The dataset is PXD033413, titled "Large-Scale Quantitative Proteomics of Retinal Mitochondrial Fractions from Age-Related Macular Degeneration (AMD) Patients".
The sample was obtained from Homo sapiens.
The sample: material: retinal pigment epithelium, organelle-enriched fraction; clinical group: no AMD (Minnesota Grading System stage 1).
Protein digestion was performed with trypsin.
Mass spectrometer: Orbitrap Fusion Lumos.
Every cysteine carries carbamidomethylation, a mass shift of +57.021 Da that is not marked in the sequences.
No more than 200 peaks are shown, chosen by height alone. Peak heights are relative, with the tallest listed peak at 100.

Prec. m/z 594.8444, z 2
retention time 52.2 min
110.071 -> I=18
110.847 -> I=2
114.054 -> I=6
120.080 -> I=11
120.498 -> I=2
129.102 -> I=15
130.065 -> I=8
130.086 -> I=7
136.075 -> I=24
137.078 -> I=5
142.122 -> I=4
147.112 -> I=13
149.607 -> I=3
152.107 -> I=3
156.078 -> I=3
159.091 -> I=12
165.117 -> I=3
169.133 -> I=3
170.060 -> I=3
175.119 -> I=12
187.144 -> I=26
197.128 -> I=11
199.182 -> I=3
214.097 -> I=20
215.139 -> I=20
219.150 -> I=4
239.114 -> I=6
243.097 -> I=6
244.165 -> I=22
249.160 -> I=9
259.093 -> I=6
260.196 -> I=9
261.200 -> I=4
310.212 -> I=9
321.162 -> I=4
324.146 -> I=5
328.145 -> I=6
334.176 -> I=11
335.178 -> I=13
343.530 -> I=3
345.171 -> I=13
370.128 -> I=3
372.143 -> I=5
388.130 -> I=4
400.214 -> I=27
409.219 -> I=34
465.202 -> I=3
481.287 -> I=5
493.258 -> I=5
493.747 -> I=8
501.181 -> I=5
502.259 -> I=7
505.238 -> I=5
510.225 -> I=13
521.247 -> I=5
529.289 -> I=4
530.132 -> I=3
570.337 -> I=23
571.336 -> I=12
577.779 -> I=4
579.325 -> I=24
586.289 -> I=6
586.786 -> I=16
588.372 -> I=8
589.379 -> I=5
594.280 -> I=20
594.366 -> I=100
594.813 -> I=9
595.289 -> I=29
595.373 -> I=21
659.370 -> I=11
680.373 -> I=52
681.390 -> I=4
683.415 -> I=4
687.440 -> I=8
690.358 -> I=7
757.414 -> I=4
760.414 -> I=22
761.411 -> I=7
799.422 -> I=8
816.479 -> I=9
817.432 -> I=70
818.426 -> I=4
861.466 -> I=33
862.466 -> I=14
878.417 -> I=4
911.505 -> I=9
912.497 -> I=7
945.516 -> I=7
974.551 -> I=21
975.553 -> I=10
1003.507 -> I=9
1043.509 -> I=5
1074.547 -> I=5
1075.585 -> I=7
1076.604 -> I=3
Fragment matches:
861.466  y8
187.144  a2
760.414  y7
244.165  y2
974.551  y9
215.139  b2
129.102  y1-H2O
862.466  y8 isotope
147.112  y1
659.370  y6
197.128  b2-H2O
975.553  y9 isotope
310.212  b3-H2O
761.411  y7 isotope
945.516  b9
130.086  y1-NH3
1075.585  y10
Rank 1: LTLTTSQSLPK - confident, 99%
PTMs: none
Formula: C52H93N13O18
Monoisotopic mass: 1187.6762 Da
Error: -1.6 ppm
Matched intensity: 23%
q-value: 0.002
From protein: Hyccin (HYCC1, Q9BYI3)
Position in protein: 426-436
Observed mass: 1187.674 Da
Order taken from the database: S6-L9